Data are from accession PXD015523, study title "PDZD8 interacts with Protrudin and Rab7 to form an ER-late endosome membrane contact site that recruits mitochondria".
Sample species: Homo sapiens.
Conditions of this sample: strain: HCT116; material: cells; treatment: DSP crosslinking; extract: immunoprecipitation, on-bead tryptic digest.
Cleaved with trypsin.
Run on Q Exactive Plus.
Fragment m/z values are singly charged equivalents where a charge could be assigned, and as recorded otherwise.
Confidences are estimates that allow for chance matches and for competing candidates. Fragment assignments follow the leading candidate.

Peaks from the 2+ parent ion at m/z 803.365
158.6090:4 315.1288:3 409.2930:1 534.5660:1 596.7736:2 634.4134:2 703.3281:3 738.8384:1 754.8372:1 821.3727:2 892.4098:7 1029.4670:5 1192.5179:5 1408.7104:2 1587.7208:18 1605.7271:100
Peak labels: y8 (821.3727), y9 +A (892.4098), y10 +H (1029.4670), y11 +Y (1192.5179), y11(2+) (596.7736), y13(2+) +NV (703.3281), y14(2+) +A (738.8384), b3 +EAN (315.1288), prec (1605.7271)
Proposed peptide: EANVYHASTANGESR - 0.99
Elemental formula: C65H100N22O26; Monoisotopic mass: 1604.7179 Da; Cleavages seen: 7 of 14; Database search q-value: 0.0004